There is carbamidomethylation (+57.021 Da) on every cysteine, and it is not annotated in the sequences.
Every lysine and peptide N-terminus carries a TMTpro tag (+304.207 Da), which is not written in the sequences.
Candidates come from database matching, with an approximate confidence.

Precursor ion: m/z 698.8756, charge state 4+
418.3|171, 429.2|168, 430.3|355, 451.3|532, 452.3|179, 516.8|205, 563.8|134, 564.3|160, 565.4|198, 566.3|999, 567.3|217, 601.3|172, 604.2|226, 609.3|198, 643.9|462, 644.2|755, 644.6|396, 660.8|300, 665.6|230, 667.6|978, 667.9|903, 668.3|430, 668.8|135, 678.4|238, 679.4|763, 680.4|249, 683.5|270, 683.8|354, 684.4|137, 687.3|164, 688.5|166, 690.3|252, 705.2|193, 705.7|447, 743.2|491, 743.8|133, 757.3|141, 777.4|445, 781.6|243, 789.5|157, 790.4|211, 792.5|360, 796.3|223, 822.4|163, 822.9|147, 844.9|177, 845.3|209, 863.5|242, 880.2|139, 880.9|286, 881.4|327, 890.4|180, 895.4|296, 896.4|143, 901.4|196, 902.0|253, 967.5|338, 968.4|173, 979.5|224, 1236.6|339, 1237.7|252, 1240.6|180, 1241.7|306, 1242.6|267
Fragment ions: y1 +K 451.3; y3 +LD 679.4; y4 +L 792.5; y5 +A 863.5; y8 +HIQ 1241.7; y13^2 881.4; b4 796.3; b5 +V 895.4; b6^2 +H 516.8; b7^2 +P 565.4; b12^2 845.3; b13^2 +I 901.4; b14^3 +Q 644.2; b15^3 +A 667.9; y2 or b2 566.3; y17^3 or b17^3 743.2; y1 M+1 452.3; y3 M+1 680.4; b5 M+1 896.4; y8 M+1 1242.6
What it could be: {"NFTEVHPDYGSHIQALLDK": "confident"}
Elemental formula: C114[13C]14H196N28[15N]4O37
Error: -2.0 ppm
Cleavages seen: 11 of 18
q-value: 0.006
Taxon: Homo sapiens
Neutral mass: 2791.473 Da
Order not shown by the fragments: N1-E4, D8-S11, L17-D18

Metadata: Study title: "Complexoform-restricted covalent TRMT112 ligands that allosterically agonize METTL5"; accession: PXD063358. Biological source: Homo sapiens. The sample: strain: Ramos; material: cells; extract: streptavidin enrichment of probe-labelled proteins (protein-directed ABPP); method: TMT multiplex, MS3, Orbitrap; multiplexed conditions: DMSO or competitors FWG-1A, FWG-1B, FWG-2A, FWG-2B (50 µM, 3 h) followed by alkyne probes FWG-3A, FWG-3B, FWG-4A, FWG-4B (10 µM, 1 h); fraction: 08. Peptides were produced with trypsin as the protease. Fragmentation mode: CID. Fragments were measured at unit resolution, so match them within 0.5 m/z.